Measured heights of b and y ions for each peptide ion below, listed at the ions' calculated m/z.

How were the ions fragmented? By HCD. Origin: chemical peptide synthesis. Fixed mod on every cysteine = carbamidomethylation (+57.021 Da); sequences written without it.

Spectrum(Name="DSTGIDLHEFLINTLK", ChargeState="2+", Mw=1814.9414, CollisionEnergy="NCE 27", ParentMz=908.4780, mz=np.array([147.11, 260.20, 361.14, 361.24, 474.22, 475.29, 557.82, 588.37, 589.25, 614.36, 671.87, 701.46, 702.33, 728.41, 756.92, 778.88, 807.45, 839.39, 848.52, 850.96, 968.43, 977.57, 1114.63, 1227.71, 1228.58, 1341.67, 1342.74, 1455.71, 1556.76]), ab=np.array([52, 36, 49, 28, 39, 83, 26, 31, 42, 24, 38, 28, 16, 15, 42, 21, 49, 41, 49, 64, 42, 80, 84, 42, 48, 48, 100, 15, 17]), ann=["y1", "y2", "b4", "y3", "b5", "y4", "y9²⁺", "y5", "b6", "y10²⁺", "y11²⁺", "y6", "b7", "y12²⁺", "y13²⁺", "b14²⁺", "y14²⁺", "b8", "y7", "y15²⁺", "b9", "y8", "y9", "y10", "b11", "b12", "y11", "b13", "b14"])

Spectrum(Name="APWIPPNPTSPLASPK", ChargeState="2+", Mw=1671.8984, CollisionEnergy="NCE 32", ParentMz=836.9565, mz=np.array([147.11, 169.10, 244.17, 331.20, 355.18, 402.23, 449.26, 468.26, 506.28, 554.80, 565.31, 603.33, 612.37, 699.40, 776.41, 800.45, 897.50, 1011.55, 1061.54, 1108.60, 1205.65, 1318.74, 1504.82]), ab=np.array([1, 12, 10, 3, 64, 1, 2, 16, 1, 5, 1, 77, 10, 3, 2, 1, 18, 7, 1, 13, 100, 2, 1]), ann=["y1", "b2", "y2", "y3", "b3", "y4", "y9²⁺", "b4", "y10²⁺", "y11²⁺", "b5", "y12²⁺", "y6", "y7", "b7", "y8", "y9", "y10", "b10", "y11", "y12", "y13", "y14"])

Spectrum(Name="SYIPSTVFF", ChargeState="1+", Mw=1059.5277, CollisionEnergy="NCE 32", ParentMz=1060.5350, mz=np.array([166.09, 251.10, 313.15, 364.19, 412.22, 461.24, 513.27, 649.32, 697.36, 748.39, 810.44]), ab=np.array([3, 100, 65, 28, 5, 8, 4, 8, 76, 9, 7]), ann=["y1", "b2", "y2", "b3", "y3", "b4", "y4", "b6", "y6", "b7", "y7"])

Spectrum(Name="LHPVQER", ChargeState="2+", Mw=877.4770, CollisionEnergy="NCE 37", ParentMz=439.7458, mz=np.array([175.12, 251.15, 304.16, 432.22, 531.29, 628.34]), ab=np.array([28, 53, 2, 3, 7, 100]), ann=["y1", "b2", "y2", "y3", "y4", "y5"])

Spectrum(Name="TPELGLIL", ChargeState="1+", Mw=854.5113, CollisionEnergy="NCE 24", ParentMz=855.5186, mz=np.array([328.15, 441.23, 498.26, 528.38, 611.34, 657.42, 724.42]), ab=np.array([5, 17, 17, 11, 94, 5, 100]), ann=["b3", "b4", "b5", "y5", "b6", "y6", "b7"])

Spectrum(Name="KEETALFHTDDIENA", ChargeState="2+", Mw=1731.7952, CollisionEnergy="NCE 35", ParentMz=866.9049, mz=np.array([204.10, 258.14, 387.19, 478.75, 488.24, 529.27, 559.27, 586.78, 644.30, 672.36, 700.84, 765.36, 819.42, 914.39, 956.48, 1057.53, 1061.45, 1172.56, 1245.57, 1287.59, 1400.67]), ab=np.array([36, 23, 18, 12, 6, 9, 12, 19, 100, 23, 24, 22, 23, 11, 14, 3, 5, 5, 3, 7, 5]), ann=["y2", "b2", "b3", "b8²⁺", "b4", "b9²⁺", "b5", "b10²⁺", "b11²⁺", "b6", "b12²⁺", "b13²⁺", "b7", "y8", "b8", "b9", "y9", "b10", "y11", "b11", "b12"])

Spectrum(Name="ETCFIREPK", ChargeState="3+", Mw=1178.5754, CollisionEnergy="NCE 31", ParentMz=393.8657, mz=np.array([147.11, 244.17, 265.16, 321.70, 395.23, 475.25, 525.77, 529.31, 642.39, 789.46, 807.38]), ab=np.array([34, 100, 10, 31, 90, 78, 12, 26, 34, 21, 4]), ann=["y1", "y2", "y4²⁺", "y5²⁺", "y6²⁺", "y7²⁺", "y8²⁺", "y4", "y5", "y6", "b6"])